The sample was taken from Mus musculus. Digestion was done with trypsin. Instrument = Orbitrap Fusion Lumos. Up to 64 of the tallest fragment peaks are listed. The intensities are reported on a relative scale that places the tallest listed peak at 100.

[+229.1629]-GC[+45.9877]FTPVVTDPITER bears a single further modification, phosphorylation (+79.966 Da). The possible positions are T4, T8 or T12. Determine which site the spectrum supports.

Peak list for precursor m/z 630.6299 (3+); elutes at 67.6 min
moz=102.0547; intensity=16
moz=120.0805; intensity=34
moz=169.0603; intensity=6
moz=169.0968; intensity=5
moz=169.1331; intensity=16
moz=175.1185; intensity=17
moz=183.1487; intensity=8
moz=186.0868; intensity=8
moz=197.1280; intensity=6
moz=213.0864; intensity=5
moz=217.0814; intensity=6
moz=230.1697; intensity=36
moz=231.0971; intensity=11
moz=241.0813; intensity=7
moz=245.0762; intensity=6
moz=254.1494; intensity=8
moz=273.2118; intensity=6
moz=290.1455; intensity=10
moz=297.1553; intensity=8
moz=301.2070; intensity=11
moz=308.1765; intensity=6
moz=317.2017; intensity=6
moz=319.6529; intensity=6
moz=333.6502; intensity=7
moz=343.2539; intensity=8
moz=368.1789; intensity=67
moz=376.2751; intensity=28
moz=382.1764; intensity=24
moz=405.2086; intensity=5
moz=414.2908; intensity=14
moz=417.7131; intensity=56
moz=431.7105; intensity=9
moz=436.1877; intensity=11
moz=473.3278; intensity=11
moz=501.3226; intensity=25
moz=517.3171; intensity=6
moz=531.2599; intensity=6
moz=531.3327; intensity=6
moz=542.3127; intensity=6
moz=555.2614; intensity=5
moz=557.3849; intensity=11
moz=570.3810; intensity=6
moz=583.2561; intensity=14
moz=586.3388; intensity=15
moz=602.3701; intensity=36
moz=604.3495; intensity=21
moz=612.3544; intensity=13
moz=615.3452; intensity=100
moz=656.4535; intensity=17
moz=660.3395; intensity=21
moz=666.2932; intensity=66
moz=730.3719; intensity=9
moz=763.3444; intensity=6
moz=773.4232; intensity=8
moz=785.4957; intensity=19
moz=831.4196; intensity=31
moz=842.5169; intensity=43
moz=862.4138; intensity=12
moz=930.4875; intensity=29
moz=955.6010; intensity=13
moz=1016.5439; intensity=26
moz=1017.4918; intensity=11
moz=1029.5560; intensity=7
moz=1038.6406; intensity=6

With the modification at T4, the peptide reads [+229.1629]-GC[+45.9877]FT[+79.9663]PVVTDPITER. What is seen for y7 at 831.4196, y8 at 930.4875 and y9 at 1029.5560 fits T4 and does not fit T8. What is seen for y5 at 615.3452, y7 at 831.4196 and y8 at 930.4875 fits T4 and does not fit T12.

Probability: 99%
Assignments: 615.3452 y5; 666.2932 b4-H3PO4; 230.1697 cleaved tag; 120.0805 immonium F; 831.4196 y7; 930.4875 y8; 175.1185 y1; 102.0547 immonium E; 583.2561 b3; 862.4138 b6-H3PO4; 436.1877 b2; 730.3719 y6; 1029.5560 y9; 308.1765 y5 2+; 763.3444 b5-H3PO4; 405.2086 y3; 555.2614 a3